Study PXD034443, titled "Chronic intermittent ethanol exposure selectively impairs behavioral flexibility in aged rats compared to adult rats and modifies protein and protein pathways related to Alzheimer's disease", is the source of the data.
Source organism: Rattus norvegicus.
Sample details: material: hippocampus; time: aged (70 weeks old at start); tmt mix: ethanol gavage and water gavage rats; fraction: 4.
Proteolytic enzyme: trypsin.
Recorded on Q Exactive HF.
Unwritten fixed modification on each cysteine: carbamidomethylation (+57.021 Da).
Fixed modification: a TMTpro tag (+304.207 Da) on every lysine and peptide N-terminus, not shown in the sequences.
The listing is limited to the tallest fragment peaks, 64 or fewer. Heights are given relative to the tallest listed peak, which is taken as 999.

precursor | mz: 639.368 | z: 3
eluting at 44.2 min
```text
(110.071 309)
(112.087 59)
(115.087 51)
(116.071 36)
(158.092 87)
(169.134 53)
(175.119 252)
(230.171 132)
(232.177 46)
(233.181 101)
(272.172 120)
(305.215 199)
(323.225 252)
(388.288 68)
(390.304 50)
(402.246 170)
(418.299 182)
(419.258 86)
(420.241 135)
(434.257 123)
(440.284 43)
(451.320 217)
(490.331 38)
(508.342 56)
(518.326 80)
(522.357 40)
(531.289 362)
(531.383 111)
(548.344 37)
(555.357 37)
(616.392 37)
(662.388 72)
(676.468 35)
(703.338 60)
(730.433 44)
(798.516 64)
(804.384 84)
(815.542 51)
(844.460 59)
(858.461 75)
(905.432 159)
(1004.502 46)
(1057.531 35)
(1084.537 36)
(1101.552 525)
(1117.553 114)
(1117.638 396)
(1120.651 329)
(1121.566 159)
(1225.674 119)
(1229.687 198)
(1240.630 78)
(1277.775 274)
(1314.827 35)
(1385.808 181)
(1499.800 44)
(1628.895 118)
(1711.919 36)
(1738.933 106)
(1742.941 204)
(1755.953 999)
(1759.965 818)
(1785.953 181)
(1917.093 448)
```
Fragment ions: y1 +R 175.119 | y4 +GGL 402.246 | y5 +E 531.289 | y7 +GD 703.338 | y8 +T 804.384 | y9 +T 905.432 | y10 +V 1004.502 | y11 +P 1101.552 | b1 +I 418.299 | b2 +I 531.383 | b4 +QR 815.542 | b10 1385.808 | b13 +EGG 1628.895 | y1-NH3 158.092 | y11-NH3 1084.537 | y12-NH3 1240.630 | b4-NH3 798.516 | b7-NH3^2 548.344 | a1 390.304 | imm R-NH3 112.087 | intact tag 305.215
Peptide call: IIQRPVTTGDEGGLR
Match confidence: 0.99
Chemical formula: C76[13C]7H143N23[15N]2O26
Species: Rattus norvegicus
Residues the ladder does not order: Q3-R4, G9-D10